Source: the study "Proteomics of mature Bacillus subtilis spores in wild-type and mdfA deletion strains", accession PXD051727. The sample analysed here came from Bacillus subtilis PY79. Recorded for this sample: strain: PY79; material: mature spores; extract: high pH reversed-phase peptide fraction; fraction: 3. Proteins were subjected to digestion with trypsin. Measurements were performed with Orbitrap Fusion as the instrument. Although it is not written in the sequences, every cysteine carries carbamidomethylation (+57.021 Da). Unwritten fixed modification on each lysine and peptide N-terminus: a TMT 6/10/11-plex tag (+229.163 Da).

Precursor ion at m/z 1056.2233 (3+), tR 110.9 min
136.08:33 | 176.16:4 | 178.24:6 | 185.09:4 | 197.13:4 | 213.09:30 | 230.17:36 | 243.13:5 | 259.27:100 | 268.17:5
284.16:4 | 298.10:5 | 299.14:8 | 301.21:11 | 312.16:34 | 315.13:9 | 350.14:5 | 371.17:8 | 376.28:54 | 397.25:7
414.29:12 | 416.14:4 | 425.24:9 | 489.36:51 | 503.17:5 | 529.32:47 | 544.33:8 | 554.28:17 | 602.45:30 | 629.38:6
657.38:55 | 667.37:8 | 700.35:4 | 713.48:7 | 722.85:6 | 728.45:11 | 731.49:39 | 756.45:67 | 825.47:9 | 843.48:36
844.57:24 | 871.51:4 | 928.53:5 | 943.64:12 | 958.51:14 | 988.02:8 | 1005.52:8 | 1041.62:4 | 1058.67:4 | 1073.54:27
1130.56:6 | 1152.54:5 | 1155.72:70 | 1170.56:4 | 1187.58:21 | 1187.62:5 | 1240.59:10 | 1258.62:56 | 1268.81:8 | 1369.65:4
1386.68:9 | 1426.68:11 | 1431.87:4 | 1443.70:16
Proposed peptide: AIDQVSN[+0.9840]DNAQGEYYLPDVIEILK
Chance of being right: 0.99
PTMs: deamidation on N7
Elemental formula: C136[13C]8H226N30[15N]2O47
Theoretical neutral mass: 3165.6487 Da
Precursor mass error: -0.2 ppm
Explained intensity: 82%
Protein match: Bifunctional protein GlmU (glmU, P14192)
Species: Bacillus subtilis
Order taken from the database: E13-Y14
Assigned peaks:
* 376.28 = y1
* 489.36 = y2
* 602.45 = y3
* 731.49 = y4
* 844.57 = y5
* 943.64 = y6
* 1058.67 = y7
* 1155.72 = y8
* 1268.81 = y9
* 1431.87 = y10
* 301.21 = b1
* 414.29 = b2
* 529.32 = b3
* 657.38 = b4
* 756.45 = b5
* 843.48 = b6
* 958.51 = b7
* 1073.54 = b8
* 1187.58 = b9
* 1258.62 = b10
* 1386.68 = b11
* 1443.70 = b12
* 713.48 = y4-H2O
* 825.47 = b6-H2O
* 1170.56 = b9-NH3
* 1240.59 = b10-H2O
* 1369.65 = b11-NH3
* 1426.68 = b12-NH3
* 629.38 = a4
* 728.45 = a5
* 185.09 = internal-PD-CO
* 213.09 = internal-PD
* 243.13 = internal-IE
* 312.16 = internal-PDV
* 315.13 = internal-QGE
* 350.14 = internal-GEY
* 371.17 = internal-NAQG
* 416.14 = internal-N[+0.9840]DNA
* 425.24 = internal-LPDV
* 554.28 = internal-PDVIE
* 667.37 = internal-PDVIEI
* 136.08 = imm. Y
* 230.17 = tag ion